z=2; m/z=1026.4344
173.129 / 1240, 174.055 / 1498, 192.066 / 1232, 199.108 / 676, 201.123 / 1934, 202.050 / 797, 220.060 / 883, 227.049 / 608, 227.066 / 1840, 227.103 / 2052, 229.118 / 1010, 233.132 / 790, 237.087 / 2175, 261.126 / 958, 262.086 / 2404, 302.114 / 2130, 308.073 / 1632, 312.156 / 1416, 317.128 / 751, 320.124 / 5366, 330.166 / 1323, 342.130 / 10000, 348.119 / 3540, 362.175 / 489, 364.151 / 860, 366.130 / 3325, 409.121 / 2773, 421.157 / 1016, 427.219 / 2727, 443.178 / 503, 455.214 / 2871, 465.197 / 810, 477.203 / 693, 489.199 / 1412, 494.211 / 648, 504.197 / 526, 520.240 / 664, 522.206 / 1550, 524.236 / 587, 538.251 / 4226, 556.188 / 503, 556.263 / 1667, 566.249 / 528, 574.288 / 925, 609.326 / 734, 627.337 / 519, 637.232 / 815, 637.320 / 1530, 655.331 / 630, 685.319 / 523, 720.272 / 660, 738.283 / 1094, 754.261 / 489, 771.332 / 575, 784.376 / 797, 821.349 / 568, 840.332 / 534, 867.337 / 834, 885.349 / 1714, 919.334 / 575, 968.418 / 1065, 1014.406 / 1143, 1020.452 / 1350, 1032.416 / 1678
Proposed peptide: TC[Carbamidomethyl]M[Oxidation]ITDFFPEDITVEW[Dioxidation]
Estimated confidence: 90%
Molecular formula: C91H130N18O32S2 | Matched intensity: 54% | Bond coverage: 10 of 15 | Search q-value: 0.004
Fragment ions: 237.087 = y1; 366.130 = y2; 465.197 = y3; 566.249 = y4; 1020.452 = y8; 262.086 = b2; 409.121 = b3; 522.206 = b4; 738.283 = b6; 885.349 = b7; 1032.416 = b8; 348.119 = y2-H2O; 504.197 = b4-H2O; 720.272 = b6-H2O; 821.349 = b7-CH4SO; 867.337 = b7-H2O; 968.418 = b8-CH4SO; 1014.406 = b8-H2O; 494.211 = a4; 312.156 = ITD-H2O internal; 330.166 = ITD internal; 342.130 = PED internal; 362.175 = M[Oxidation]IT internal; 364.151 = TDF internal; 421.157 = C[Carbamidomethyl]M[Oxidation]I internal; 455.214 = PEDI internal; 477.203 = M[Oxidation]ITD internal; 489.199 = FPED internal; 556.263 = PEDIT internal; 655.331 = PEDITV internal

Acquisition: Biological source: Caenorhabditis elegans. The digesting enzyme was chymotrypsin.